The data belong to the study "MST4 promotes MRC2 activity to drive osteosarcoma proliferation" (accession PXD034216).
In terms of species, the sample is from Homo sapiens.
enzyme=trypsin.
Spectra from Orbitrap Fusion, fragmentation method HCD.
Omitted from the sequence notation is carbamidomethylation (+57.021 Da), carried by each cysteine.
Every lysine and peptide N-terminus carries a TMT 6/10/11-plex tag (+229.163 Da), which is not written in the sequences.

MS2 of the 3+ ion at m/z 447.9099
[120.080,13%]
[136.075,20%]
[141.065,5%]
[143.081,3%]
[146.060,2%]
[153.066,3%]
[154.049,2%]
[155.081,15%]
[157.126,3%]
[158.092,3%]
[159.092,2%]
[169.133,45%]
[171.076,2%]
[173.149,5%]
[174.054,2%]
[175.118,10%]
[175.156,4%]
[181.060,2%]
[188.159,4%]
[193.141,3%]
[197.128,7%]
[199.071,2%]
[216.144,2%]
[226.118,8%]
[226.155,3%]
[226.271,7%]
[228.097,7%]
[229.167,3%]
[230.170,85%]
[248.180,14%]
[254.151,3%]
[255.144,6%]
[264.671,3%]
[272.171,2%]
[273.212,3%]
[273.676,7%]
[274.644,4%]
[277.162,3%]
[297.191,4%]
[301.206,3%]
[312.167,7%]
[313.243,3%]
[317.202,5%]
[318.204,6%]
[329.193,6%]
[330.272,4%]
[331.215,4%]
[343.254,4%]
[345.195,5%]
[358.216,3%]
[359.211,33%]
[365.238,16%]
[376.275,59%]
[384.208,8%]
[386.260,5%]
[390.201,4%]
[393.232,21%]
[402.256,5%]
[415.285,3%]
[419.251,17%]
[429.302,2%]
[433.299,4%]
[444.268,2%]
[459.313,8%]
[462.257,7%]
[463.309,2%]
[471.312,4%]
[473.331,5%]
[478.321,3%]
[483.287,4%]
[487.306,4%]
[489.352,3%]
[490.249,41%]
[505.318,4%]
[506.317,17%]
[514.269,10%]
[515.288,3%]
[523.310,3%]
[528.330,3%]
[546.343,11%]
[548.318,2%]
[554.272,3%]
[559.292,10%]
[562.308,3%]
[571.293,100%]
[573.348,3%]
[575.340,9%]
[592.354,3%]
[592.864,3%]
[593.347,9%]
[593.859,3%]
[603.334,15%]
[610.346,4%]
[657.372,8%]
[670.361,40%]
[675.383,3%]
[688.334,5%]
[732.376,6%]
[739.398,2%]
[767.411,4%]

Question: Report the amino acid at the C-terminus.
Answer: K, that is, lysine.

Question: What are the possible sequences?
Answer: EMIESM(ox)K - confident

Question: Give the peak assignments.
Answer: 230.170 = intact tag | 376.275 = y1+ | 490.249 = b2+ | 359.211 = b1+ | 603.334 = b3+ | 546.343 = y3-CH4SO+ | 575.340 = a3+ | 459.313 = y2-CH4SO+ | 462.257 = a2+ | 732.376 = b4+ | 610.346 = y3+ | 331.215 = a1+ | 523.310 = y2+ | 675.383 = y4-CH4SO+

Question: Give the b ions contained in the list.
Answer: b1, b2, b3 and b4.

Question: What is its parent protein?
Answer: NAD(P) transhydrogenase, mitochondrial (NNT, Q13423), residues 332 to 338.

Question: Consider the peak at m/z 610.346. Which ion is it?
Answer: m/z 610.346 = y3+; the last 3 residues (SMK), charge 1+.